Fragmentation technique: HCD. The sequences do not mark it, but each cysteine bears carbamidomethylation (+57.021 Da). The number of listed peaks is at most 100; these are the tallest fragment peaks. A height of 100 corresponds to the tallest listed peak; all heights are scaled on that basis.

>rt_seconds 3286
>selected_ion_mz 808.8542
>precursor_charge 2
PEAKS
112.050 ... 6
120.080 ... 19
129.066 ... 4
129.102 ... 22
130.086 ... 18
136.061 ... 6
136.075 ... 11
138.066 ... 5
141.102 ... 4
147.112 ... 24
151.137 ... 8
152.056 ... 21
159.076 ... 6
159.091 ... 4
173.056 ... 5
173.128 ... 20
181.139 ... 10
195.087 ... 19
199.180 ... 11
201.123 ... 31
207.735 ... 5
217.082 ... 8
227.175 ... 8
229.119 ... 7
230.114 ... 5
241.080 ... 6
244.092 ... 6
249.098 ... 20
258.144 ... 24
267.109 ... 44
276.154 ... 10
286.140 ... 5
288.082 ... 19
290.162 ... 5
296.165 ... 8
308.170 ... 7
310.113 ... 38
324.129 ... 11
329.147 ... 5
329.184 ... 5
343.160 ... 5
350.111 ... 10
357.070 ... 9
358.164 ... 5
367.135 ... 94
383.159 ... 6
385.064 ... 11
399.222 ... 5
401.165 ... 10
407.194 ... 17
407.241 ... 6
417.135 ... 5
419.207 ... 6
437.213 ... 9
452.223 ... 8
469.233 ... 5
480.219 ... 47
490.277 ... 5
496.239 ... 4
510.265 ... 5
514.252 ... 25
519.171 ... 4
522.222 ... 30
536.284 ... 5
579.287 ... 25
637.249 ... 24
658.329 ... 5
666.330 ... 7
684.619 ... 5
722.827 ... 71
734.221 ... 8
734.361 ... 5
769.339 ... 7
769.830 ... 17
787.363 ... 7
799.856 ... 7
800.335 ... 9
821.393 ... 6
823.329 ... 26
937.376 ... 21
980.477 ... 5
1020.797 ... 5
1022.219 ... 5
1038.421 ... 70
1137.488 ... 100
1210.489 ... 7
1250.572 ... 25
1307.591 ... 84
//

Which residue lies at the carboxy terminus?
Lysine (K)

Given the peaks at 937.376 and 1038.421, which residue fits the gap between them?
The match is threonine (T): gap 101.045, residue mass 101.048.

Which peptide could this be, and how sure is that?
(carb)-EHGIVTNWDDMEK
Conf.: almost certain
Close rivals: nothing close

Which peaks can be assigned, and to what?
y1 147.112 | y2 276.154 | y3 407.194 | y4 522.222 | y5 637.249 | y6 823.329 | y7 937.376 | y8 1038.421 | y9 1137.488 | y10 1250.572 | y11 1307.591 | y12²⁺ 722.827 | b1 173.056 | b2 310.113 | b3 367.135 | b4 480.219 | b5 579.287 | y1-H2O 129.102 | y1-NH3 130.086 | y2-H2O 258.144 | a4 452.223 | precursor-H2O²⁺ 799.856 | precursor-NH3²⁺ 800.335 | int(VT-CO) 173.128 | int(HG) 195.087 | int(VT) 201.123 | int(HGI) 308.170 | int(HGIV) 407.241 | imm W 159.091

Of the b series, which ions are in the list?
b1, b2, b3, b4 and b5.